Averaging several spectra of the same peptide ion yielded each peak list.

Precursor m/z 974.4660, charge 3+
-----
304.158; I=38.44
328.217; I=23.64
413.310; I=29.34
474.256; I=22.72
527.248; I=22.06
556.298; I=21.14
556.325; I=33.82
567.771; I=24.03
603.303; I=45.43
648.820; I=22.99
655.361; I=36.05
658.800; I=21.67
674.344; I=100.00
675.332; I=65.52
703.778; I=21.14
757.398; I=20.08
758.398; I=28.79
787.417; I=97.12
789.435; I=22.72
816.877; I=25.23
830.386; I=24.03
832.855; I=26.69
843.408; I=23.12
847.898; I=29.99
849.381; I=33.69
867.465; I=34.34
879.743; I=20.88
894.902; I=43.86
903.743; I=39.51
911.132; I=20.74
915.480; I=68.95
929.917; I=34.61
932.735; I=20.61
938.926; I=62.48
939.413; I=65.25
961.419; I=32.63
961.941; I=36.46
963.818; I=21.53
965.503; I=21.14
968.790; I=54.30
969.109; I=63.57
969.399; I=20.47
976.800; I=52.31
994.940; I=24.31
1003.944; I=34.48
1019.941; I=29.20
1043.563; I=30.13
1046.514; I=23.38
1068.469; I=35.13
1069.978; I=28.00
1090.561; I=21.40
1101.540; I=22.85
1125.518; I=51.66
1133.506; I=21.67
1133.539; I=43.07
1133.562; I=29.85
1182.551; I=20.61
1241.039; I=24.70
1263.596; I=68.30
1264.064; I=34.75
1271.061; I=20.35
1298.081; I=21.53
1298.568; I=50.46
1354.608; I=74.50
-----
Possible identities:
#1 ITILDDTLDSHANSYESMQLAEAVER [secure]
Monoisotopic mass: 2920.3760 Da
Explained intensity: 39%
Backbone bonds with an ion: 14 of 25
Order not fixed by the main ion series: I1-I3, D6-D9, S10-H11, A12-Y15, A23-V24, E25-R26
Assigned peaks: {"y2": 304.158, "b3": 328.217, "y4": 474.256, "b5": 556.325, "y5": 603.303, "y6": 674.344, "y7": 787.417, "b15²⁺": 830.386, "y15²⁺": 849.381, "b8-H2O": 867.465, "b16²⁺": 894.902, "y8": 915.480, "b17-NH3²⁺": 929.917, "y17²⁺": 961.419, "parent-NH3³⁺": 968.790, "parent-NH3³⁺ isotope": 969.109, "b18-H2O²⁺": 994.940, "b18²⁺": 1003.944, "y9": 1046.514, "y10": 1133.562, "y22²⁺": 1241.039}

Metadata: Sample source (organism): Zea mays. For these spectra the fragmentation method was CID.